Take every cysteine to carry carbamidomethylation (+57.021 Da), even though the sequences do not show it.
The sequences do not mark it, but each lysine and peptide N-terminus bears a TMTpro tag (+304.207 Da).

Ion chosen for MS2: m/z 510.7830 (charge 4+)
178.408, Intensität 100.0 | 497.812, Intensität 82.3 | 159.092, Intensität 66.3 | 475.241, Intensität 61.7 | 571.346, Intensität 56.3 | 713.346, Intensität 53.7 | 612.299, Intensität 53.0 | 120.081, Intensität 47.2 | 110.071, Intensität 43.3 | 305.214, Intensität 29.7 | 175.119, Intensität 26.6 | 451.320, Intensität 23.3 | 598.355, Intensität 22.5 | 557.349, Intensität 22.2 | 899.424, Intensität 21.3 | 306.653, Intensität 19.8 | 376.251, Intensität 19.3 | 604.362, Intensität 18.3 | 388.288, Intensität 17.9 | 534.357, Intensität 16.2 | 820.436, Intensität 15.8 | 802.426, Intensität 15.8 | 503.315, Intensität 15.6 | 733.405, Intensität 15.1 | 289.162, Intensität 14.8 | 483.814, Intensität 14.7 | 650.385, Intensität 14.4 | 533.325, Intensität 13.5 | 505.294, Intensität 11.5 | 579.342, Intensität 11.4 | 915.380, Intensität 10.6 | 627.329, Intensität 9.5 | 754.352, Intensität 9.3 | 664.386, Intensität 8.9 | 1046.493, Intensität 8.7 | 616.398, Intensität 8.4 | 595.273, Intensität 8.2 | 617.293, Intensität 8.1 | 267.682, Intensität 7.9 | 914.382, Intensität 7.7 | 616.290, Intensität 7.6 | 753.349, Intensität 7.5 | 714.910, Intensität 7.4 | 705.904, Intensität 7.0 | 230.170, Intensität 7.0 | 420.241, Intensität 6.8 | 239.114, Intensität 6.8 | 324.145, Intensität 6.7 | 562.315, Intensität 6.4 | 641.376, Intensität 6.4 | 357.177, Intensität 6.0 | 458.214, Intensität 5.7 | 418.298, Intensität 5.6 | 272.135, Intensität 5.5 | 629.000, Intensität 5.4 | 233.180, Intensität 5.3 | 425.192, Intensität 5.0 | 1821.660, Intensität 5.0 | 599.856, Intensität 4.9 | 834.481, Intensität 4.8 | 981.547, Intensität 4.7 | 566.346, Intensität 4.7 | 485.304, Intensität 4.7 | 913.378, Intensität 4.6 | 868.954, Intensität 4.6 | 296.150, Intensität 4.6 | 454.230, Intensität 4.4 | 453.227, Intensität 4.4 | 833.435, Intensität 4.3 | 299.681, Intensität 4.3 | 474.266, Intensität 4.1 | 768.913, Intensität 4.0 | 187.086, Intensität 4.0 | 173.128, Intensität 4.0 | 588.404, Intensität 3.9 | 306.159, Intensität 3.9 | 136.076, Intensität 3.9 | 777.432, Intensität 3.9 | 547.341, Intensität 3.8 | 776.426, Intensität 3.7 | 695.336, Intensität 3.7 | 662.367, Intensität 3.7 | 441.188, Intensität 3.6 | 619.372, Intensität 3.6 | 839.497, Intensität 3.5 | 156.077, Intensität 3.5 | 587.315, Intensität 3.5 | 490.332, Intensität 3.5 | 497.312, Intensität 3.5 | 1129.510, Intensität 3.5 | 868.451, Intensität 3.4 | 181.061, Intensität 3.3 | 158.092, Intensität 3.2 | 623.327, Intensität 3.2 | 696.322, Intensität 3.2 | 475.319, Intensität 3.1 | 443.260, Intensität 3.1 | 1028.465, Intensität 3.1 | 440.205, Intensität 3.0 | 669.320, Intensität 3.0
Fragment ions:
175.119 y1
289.162 y2
475.241 y3
612.299 y4
306.653 y4²⁺
713.346 y5
357.177 y5²⁺
899.424 y6
1046.493 y7
376.251 b1
505.294 b2
562.315 b3
497.812 b4²⁺
571.346 b5²⁺
664.386 b6²⁺
714.910 b7²⁺
158.092 y1-NH3
272.135 y2-NH3
458.214 y3-NH3
595.273 y4-NH3
695.336 y5-H2O
696.322 y5-NH3
705.904 b7-H2O²⁺
239.114 TH internal
296.150 HW-CO internal
324.145 HW internal
425.192 WTH internal
490.332 GK internal
619.372 EGK internal
110.071 H immonium
120.081 F immonium
159.092 W immonium
305.214 tag ion
Best candidate: AEGKFWTHWNR, high, 99%
PTMs: only the fixed ones
Molecular formula: C83[13C]14H140N22[15N]4O22
Precursor mass error: +2.1 ppm
Intensity explained: 54%
Source protein: Splicing factor 3A subunit 2 (SF3A2, Q15428)
Position in protein: 191-201
Measured neutral mass: 2039.103 Da

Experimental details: Source species: Homo sapiens. Digestion: trypsin. Mass spectrometer Orbitrap Fusion Lumos, fragmentation HCD.